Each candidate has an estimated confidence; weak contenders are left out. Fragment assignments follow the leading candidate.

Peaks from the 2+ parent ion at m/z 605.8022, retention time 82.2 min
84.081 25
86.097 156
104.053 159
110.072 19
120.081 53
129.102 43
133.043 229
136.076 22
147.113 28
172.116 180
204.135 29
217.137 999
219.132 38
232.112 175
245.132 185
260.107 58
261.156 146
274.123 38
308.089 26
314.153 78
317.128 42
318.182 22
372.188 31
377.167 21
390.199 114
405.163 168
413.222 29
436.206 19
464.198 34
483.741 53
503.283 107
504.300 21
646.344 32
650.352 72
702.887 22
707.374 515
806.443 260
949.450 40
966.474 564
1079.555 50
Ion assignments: 806.44 (y(6)); 966.47 (y(7) +C(cam)); 483.74 (y(7)++); 1079.56 (y(8) +L); 245.13 (b(2) +ML); 405.16 (b(3) +C(cam)); 949.45 (y(7)-NH3); 217.14 (a(2)); 377.17 (a(3)); 274.12 (internal LC(cam)); 86.10 (imm. L/I); 104.05 (imm. M); 120.08 (imm. F); 133.04 (imm. C(cam))
Likeliest peptide: MLC(cam)EFILER [fairly high]
Modified residues: carbamidomethylation on C3 | Theoretical neutral mass: 1209.5886 Da | Error: +1.0 ppm | Intensity explained: 61% | Cleavages seen: 3 of 8 | Source protein: Interferon-related developmental regulator 1 (IFRD1, G1T929) | Location: 114-122 | Residues whose order the peaks leave open: E4-R9

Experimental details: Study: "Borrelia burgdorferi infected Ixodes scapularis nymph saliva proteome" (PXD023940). The proteins underwent trypsin digestion. Acquired on Q Exactive.